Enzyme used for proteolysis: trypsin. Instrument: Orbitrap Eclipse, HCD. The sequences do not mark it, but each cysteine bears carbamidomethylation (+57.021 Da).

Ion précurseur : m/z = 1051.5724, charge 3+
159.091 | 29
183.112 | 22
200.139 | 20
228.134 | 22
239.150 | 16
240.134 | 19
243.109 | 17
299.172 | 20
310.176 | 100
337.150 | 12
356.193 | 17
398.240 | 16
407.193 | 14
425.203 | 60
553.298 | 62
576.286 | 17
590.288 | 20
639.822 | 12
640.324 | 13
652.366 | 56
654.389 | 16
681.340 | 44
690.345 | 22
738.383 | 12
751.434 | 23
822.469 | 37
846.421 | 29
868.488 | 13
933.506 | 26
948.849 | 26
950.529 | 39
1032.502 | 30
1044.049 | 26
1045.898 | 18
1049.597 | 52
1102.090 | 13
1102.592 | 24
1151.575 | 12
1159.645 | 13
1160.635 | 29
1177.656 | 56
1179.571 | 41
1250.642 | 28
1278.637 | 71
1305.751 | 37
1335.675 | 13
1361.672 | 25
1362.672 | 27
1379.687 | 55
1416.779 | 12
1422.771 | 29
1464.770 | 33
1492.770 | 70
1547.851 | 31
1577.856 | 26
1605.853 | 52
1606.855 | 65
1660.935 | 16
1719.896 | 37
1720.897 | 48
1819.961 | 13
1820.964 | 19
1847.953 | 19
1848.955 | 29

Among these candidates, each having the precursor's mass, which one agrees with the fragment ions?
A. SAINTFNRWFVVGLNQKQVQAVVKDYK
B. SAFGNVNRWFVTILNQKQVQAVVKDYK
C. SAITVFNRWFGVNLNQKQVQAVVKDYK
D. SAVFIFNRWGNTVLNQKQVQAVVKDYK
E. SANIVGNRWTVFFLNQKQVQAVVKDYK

B. Compare the matched b and y ions: 17 for A, 25 for B, 18 for C, 17 for D and 17 for E.

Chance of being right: 99%
Matched peaks:
159.091,imm(W)
200.139,int. LN-CO
228.134,int. LN
243.109,int. NQ
299.172,int. VQA
310.176,y2
356.193,int. LNQ
398.240,int. VQAV
407.193,y3-H2O
425.203,y3
553.298,y4
590.288,b10 2+
639.822,b11 2+
640.324,b11 2+ 13C
652.366,y5
681.340,b12-H2O 2+
690.345,b12 2+
751.434,y6
822.469,y7
846.421,b8
933.506,y8-NH3
950.529,y8
1032.502,b9
1044.049,b18-NH3 2+
1045.898,precursor-NH3 3+
1049.597,y9
1102.090,b19 2+
1102.592,b19 2+ 13C
1151.575,a10
1159.645,y10-H2O
1160.635,y10-NH3
1177.656,y10
1179.571,b10
1250.642,a11
1278.637,b11
1305.751,y11
1361.672,b12-H2O
1362.672,b12-H2O 13C
1379.687,b12
1416.779,y12-NH3
1464.770,a13
1492.770,b13
1547.851,y13
1577.856,a14
1605.853,b14
1606.855,b14 13C
1660.935,y14
1719.896,b15
1720.897,b15 13C
1819.961,a16
1820.964,a16 13C
1847.953,b16
1848.955,b16 13C